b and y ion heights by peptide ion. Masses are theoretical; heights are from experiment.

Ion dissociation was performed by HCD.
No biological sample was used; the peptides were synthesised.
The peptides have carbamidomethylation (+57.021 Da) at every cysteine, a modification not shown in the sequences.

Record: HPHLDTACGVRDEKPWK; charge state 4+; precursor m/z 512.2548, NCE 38
147.113 60 y1
186.593 7 b3^2+
235.119 100 b2
243.135 11 b4^2+
300.648 41 b5^2+
333.192 15 y2
351.172 18 b6^2+
372.178 43 b3
430.245 48 y3
485.262 9 b4
557.804 7 y9^2+
604.633 10 y15^3+
637.819 24 y10^2+
673.338 19 y11^2+
701.337 7 b6
723.862 13 y12^2+
772.374 10 b7
781.375 17 y13^2+

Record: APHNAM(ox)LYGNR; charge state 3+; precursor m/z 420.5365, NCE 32
169.097 4 b2
175.119 18 y1
210.603 3 b4^2+
246.122 3 b5^2+
289.162 5 y2
306.156 3 b3
319.639 9 b6^2+
346.183 100 y3
420.199 12 b4
491.236 17 b5
509.247 87 y4
546.256 5 y9^2+
594.783 1 y10^2+
622.331 35 y5
638.271 23 b6
751.356 8 b7
769.366 1 y6
840.403 1 y7
954.446 1 y8

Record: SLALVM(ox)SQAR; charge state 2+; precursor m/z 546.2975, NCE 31
175.119 9 y1
201.123 98 b2
246.156 8 y2
272.160 100 b3
304.645 4 y5^2+
354.179 29 y6^2+
374.215 4 y3
385.245 19 b4
410.721 12 y7^2+
446.239 9 y8^2+
461.247 34 y4
484.313 4 b5
502.781 1 y9^2+
608.282 86 y5
707.350 99 y6
820.435 48 y7
891.472 76 y8

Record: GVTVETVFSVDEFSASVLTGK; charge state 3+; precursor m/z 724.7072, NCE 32
147.113 73 y1
157.097 100 b2
258.145 75 b3
357.213 34 b4
604.366 40 y6
675.404 25 y7
762.436 70 y8
909.504 33 y9
1486.742 28 y14

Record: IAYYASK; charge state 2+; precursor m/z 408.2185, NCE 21
147.113 1 y1
185.128 40 b2
234.145 5 y2
305.182 7 y3
316.158 4 y5^2+
348.192 2 b3
351.676 1 y6^2+
468.245 13 y4
511.255 1 b4
582.292 1 b5
631.309 100 y5
702.346 77 y6

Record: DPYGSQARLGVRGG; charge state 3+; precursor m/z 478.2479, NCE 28
133.061 1 y2
213.087 11 b2
289.162 1 y3
357.722 1 y7^2+
376.150 3 b3
393.241 2 y8^2+
433.172 1 b4
438.204 1 b8^2+
445.252 1 y5
457.270 3 y9^2+
500.786 13 y10^2+
520.204 1 b5
529.297 100 y11^2+
558.336 1 y6
610.828 73 y12^2+
650.841 1 b12^2+
659.355 3 y13^2+

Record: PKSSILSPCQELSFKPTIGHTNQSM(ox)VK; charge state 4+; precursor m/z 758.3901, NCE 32
147.113 33 y1
157.097 11 b3^2+
226.155 100 b2
246.181 10 y2
313.187 27 b3
393.217 7 y3
400.219 12 b4
405.740 8 b8^2+
480.249 17 y4
480.732 18 y8^2+
509.243 9 y9^2+
513.303 32 b5
549.784 5 b10^2+
564.291 8 y15^3+
565.785 13 y10^2+
601.986 10 y16^3+
614.306 21 b11^2+
626.387 39 b6
634.333 9 b17^3+
664.835 73 y12^2+
670.848 7 b12^2+
713.419 54 b7
722.350 22 y6
728.882 25 y13^2+
770.403 8 b21^3+
773.380 76 y20^3+
802.391 37 y21^3+
802.417 37 y14^2+
823.398 27 y7
845.933 37 y15^2+
851.945 9 b15^2+
902.475 34 y16^2+
960.457 12 y8
966.996 19 y17^2+
978.500 7 y26^3+
1017.478 26 y9
1031.025 13 y18^2+
1111.041 12 y19^2+
1159.567 37 y20^2+
1203.083 17 y21^2+
1227.604 13 b11
1259.625 13 y22^2+
1328.663 39 y12